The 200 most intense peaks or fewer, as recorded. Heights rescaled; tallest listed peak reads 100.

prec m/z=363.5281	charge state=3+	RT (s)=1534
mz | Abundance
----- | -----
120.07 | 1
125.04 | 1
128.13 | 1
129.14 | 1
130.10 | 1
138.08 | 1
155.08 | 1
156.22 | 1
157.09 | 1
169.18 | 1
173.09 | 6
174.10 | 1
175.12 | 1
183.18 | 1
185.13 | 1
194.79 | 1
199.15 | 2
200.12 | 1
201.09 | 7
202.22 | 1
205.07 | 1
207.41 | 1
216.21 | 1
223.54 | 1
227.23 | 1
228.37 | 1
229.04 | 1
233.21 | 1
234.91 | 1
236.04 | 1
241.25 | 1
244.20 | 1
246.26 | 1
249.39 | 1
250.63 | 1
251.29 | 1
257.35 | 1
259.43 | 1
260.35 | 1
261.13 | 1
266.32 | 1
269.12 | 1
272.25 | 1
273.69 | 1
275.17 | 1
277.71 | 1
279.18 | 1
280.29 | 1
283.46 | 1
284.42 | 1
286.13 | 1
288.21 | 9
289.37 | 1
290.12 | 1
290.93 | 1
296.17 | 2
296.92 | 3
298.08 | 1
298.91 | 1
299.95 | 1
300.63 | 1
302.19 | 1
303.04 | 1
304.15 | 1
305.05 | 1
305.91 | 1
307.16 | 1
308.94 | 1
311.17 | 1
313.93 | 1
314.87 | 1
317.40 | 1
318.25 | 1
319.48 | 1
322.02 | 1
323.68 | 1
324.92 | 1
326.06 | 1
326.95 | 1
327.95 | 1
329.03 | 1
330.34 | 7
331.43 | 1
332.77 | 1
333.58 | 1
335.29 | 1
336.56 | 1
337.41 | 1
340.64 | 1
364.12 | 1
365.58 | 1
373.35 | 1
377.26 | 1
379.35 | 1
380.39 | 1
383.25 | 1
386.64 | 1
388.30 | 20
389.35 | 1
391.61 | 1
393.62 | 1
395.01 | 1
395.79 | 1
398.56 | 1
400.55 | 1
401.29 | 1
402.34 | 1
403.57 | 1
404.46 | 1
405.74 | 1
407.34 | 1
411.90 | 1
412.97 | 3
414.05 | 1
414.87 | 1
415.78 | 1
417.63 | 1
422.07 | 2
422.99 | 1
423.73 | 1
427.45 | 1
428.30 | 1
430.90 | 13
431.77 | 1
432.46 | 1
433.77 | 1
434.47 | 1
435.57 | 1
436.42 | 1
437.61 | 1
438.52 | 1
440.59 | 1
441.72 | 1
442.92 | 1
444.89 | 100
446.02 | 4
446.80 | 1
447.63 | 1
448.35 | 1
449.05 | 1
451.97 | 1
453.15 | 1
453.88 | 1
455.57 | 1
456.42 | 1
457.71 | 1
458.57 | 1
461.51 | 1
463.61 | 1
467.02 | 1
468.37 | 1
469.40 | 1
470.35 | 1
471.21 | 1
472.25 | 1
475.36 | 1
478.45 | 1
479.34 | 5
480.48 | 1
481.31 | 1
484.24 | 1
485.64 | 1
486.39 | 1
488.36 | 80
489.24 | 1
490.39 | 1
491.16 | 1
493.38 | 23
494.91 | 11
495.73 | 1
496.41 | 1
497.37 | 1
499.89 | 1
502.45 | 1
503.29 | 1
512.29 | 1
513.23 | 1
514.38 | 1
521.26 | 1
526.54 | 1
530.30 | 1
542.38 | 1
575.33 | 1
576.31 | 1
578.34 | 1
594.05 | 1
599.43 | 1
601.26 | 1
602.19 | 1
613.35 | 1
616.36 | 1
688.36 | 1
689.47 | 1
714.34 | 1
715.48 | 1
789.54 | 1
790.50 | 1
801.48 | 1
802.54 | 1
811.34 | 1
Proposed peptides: {"LDTDKNGGLR": 0.99}
Modifications: none
Calculated mass: 1087.5622 Da
Share of listed intensity explained: 66%
Bond coverage: 6 of 9
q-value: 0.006
Neutral mass: 1087.562 Da
Order not fixed by the main ion series: K5-G7, L9-R10
Peak identities: 288.21 y2 +LR, 173.09 y3^2 +G, 430.90 y8^2, 488.36 y9^2 +D, 330.34 b3 +LDT, 444.89 b4 +D, 479.34 y9-18^2, 201.09 a2, 446.02 b4+i

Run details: Origin (species): Saccharomyces cerevisiae. Conditions of this sample: material: cells; treatment: DSSO crosslinking 2.5 mM; extract: GFP-Trap pull-down. The protein sample was treated with trypsin for digestion. The instrument was LTQ Orbitrap Velos, and the fragmentation method was CID. MS2 resolution: low (0.5 m/z tolerance).